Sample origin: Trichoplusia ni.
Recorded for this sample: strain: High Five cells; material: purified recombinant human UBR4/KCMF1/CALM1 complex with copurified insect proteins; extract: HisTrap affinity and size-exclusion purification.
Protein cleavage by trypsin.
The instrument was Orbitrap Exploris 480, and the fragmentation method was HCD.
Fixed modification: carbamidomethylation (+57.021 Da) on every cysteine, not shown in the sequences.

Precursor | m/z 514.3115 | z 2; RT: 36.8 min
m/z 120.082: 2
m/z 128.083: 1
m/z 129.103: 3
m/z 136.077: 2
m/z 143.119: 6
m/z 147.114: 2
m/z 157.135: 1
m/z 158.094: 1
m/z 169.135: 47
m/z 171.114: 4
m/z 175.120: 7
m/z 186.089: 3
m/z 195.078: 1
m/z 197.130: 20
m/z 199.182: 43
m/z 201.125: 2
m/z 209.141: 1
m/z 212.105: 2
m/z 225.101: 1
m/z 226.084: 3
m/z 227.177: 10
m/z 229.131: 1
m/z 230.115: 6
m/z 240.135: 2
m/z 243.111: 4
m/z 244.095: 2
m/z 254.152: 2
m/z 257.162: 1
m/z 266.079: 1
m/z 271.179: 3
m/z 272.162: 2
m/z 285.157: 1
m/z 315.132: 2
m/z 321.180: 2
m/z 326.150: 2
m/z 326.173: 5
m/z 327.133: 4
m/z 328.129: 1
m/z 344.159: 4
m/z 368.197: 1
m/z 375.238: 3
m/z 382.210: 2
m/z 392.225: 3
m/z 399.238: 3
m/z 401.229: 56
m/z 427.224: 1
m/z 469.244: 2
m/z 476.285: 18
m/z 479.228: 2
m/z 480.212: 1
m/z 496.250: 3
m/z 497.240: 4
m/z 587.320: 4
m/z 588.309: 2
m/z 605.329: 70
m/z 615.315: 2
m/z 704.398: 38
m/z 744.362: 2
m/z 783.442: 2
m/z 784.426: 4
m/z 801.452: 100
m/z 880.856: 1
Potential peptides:
* IIPVETSIR [high, 99%]
PTMs: none; Formula: C46H82N12O14; Mass error: +1.1 ppm; Explained intensity: 82%; Backbone bonds with an ion: 6 of 8; Order not fixed by the main ion series: S7-I8
Ions assigned:
| m/z | ion |
|---|---|
| 158.094 | y1-NH3+ |
| 169.135 | internal-PV-CO |
| 175.120 | y1+ |
| 197.130 | internal-PV |
| 199.182 | a2+ |
| 201.125 | internal-SI |
| 227.177 | b2+ |
| 271.179 | y2-NH3+ |
| 326.173 | internal-PVE |
| 375.238 | y3+ |
| 392.225 | y7-H2O++ |
| 401.229 | y7++ |
| 427.224 | internal-PVET |
| 476.285 | y4+ |
| 587.320 | y5-H2O+ |
| 605.329 | y5+ |
| 704.398 | y6+ |
| 783.442 | y7-H2O+ |
| 784.426 | y7-NH3+ |
| 801.452 | y7+ |